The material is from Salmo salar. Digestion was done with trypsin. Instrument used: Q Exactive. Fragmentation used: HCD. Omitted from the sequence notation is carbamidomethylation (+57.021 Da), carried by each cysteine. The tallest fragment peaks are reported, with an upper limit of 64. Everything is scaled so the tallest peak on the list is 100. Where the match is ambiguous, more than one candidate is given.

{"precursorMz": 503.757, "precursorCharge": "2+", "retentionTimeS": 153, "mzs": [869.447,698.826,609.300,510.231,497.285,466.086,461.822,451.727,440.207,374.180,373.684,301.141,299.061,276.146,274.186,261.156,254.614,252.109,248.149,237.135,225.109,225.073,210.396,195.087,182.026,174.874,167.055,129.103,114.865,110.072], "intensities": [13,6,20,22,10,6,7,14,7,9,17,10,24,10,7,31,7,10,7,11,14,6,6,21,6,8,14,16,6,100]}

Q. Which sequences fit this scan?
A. HGVTDVHNK [very strong, 99%]

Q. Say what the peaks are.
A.
110.072 → immonium H
129.103 → y1-H2O+
195.087 → b2+
237.135 → int. VH
252.109 → int. HN
261.156 → y2+
276.146 → b3-H2O+
373.684 → b7++
497.285 → y4+
510.231 → b5+
609.300 → b6+
869.447 → y8+